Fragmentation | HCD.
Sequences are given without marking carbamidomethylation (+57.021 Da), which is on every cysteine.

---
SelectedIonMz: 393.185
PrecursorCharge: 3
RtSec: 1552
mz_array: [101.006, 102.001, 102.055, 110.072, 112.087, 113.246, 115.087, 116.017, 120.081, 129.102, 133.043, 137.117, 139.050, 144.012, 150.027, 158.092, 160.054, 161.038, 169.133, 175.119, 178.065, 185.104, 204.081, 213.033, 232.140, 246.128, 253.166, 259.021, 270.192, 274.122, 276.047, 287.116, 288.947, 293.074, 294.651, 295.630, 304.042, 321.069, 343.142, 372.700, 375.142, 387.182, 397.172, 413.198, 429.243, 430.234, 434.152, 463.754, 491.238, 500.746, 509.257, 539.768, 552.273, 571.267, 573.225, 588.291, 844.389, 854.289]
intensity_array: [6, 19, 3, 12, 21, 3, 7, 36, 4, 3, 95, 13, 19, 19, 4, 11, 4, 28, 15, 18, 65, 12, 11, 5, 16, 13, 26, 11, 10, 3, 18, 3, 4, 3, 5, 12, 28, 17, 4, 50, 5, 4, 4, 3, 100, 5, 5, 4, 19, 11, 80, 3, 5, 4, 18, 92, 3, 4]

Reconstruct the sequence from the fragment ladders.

Given a precursor m/z of 393.185 and a charge of 3+, the neutral mass equals 1176.533 Da.

y-ion series, C-terminus onward, starting at 19.018 (water plus a proton):
y1 175.119: +156.101 = R
y2 232.140: +57.021 = G
y4 491.238: +259.098 = a gap (could be C(+57.02) + V, or M + Q, in either order)
y5 588.291: +97.053 = P
MH+ - last y ion: 589.25 = a gap that this step does not resolve

b series from the N-terminal end, starting value H+ (1.007):
b2 321.069: +320.062 = a gap consistent with C(+57.02) + C(+57.02)
b3 434.152: +113.083 = L/I

The complement of y 588.291 lies 156.10 from b 434.152: R

These singly charged ions give only part of the sequence: <320.062>LRP<259.098>GR. Each L may be isoleucine.

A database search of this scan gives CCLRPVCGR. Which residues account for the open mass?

320.062 = C(cam)C(cam) (calculated 320.061)
259.098 = VC(cam) (calculated 259.099)
The peptide's calculated mass is 1176.531 Da.

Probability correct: 0.99
Assignments: 429.243 = y7^2; 133.043 = a1; 588.291 = y5; 509.257 = y8^2; 372.700 = y6^2; 112.087 = immonium R-NH3; 491.238 = y4; 175.119 = y1; 573.225 = b4-NH3; 321.069 = b2; 232.140 = y2; 246.128 = int CL-CO; 295.630 = b4^2; 158.092 = y1-NH3; 500.746 = y8-NH3^2; 270.192 = int LR; 294.651 = y5^2; 375.142 = y3-NH3; 434.152 = b3; 571.267 = y5-NH3; 387.182 = parent-H2O^3; 287.116 = b4-NH3^2; 274.122 = int CL; 293.074 = a2